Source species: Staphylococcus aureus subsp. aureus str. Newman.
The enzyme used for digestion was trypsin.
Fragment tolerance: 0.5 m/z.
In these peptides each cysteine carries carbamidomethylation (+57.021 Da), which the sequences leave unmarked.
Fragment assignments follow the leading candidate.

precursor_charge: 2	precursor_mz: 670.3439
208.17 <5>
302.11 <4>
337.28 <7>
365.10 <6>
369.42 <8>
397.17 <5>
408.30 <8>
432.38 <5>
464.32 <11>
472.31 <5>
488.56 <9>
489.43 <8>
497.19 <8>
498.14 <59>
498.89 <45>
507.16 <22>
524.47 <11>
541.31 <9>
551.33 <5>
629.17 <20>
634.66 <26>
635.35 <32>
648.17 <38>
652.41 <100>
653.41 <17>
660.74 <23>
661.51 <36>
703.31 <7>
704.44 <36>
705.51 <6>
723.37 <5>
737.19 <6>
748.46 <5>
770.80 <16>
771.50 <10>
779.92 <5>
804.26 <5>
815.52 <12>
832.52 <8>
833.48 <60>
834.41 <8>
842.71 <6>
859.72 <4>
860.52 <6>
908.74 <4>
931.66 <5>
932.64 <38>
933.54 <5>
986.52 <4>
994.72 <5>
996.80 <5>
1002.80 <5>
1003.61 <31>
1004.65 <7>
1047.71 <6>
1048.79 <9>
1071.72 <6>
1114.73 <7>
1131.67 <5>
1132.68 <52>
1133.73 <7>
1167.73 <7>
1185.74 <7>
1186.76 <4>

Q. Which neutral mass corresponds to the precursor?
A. Neutral mass: 1338.673 Da; formula: (m/z − 1.00728) × 2.

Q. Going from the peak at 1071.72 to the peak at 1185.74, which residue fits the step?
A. Delta = 114.02; match: asparagine (N) (residue mass 114.04).

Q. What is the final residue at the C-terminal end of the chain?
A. Lysine [K].

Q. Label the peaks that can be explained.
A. 208.17 = b2+, 337.28 = b3+, 408.30 = b4+, 432.38 = y3+, 661.51 = parent-H2O++, 704.44 = y6+, 723.37 = b7+, 815.52 = y7-H2O+, 833.48 = y7+, 834.41 = y7+ 13C, 932.64 = y8+, 933.54 = y8+ 13C, 986.52 = y9-NH3+, 1003.61 = y9+, 1004.65 = y9+ 13C, 1071.72 = b10+, 1132.68 = y10+, 1133.73 = y10+ 13C, 1167.73 = b11-H2O+, 1185.74 = b11+, 1186.76 = b11+ 13C

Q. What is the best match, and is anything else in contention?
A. AK(+8)EAVESGQYNK(+8) (99%)